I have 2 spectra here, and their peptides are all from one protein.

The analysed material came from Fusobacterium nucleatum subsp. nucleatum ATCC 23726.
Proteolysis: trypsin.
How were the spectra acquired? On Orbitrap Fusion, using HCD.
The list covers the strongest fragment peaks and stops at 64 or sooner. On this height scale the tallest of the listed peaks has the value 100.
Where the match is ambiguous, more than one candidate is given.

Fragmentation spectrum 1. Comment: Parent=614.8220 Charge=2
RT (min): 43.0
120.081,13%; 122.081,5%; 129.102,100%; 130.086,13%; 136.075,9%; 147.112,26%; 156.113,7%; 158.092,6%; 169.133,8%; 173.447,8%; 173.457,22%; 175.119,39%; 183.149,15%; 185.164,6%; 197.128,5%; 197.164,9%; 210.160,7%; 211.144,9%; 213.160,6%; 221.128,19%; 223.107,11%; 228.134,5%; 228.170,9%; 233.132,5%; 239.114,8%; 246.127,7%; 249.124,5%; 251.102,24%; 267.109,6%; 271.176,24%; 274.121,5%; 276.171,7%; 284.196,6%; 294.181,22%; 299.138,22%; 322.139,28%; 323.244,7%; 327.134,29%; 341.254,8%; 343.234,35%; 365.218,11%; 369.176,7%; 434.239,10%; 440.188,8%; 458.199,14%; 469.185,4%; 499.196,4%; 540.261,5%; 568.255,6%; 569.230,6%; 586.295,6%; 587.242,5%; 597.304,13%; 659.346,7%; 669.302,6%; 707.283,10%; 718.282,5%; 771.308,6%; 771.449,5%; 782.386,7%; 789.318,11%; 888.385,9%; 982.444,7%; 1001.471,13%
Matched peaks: y4 458.199 | y5 +E 587.242 | y6 +M 718.282 | y7 +A 789.318 | y8 +V 888.385 | y9 +I 1001.471 | b2 +KV 228.170 | b3 +I 341.254 | b7 771.449 | y4-H2O 440.188 | y5-H2O 569.230 | y7-H2O 771.308 | b2-H2O 210.160 | b2-NH3 211.144 | b3-H2O 323.244
Matches: {"KVIVAMEHTSN": "almost certain"}

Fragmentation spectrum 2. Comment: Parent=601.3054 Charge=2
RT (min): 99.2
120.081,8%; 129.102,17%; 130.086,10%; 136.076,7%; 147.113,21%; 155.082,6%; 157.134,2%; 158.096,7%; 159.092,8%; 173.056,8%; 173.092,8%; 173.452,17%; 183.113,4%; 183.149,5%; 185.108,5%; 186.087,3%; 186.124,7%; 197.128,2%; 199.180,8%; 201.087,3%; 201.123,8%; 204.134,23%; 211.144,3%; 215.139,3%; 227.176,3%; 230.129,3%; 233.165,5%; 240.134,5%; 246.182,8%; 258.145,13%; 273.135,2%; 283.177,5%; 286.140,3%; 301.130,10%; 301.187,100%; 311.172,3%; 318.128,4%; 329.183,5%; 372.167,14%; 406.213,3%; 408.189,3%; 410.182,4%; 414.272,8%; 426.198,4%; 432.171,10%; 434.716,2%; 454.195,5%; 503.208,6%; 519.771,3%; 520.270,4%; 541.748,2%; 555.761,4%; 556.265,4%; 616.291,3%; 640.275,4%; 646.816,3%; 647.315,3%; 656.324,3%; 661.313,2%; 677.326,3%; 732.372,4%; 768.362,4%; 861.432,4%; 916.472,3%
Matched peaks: y1 +K 147.113 | y2 +G 204.134 | y3 +P 301.187 | y4 +I 414.272 | y8 916.472 | b2 +GN[Deamidated] 173.056 | b3 +L 286.140 | y1-H2O 129.102 | y1-NH3 130.086 | y2-H2O 186.124 | y3-H2O 283.177 | b5-NH3 454.195 | b6-NH3 640.275 | a3 258.145 | internal PG 155.082 | internal IP-CO 183.149 | internal AN 186.087 | internal IP 211.144 | internal NW-CO 273.135 | internal NW 301.130 | internal WM 318.128 | internal ANW 372.167 | internal NWM 432.171 | internal ANWM 503.208 | immonium W 159.092
Matches: {"GN[Deamidated]LANWMIPGK": "almost certain"}

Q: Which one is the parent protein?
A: 3-oxoacid CoA-transferase, B subunit (dxnH2, D5RCS1).

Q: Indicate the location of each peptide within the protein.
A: GNLANWMIPGK (114-124), KVIVAMEHTSN (141-151).

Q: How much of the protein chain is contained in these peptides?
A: They account for 22 of the protein's 217 residues (10%).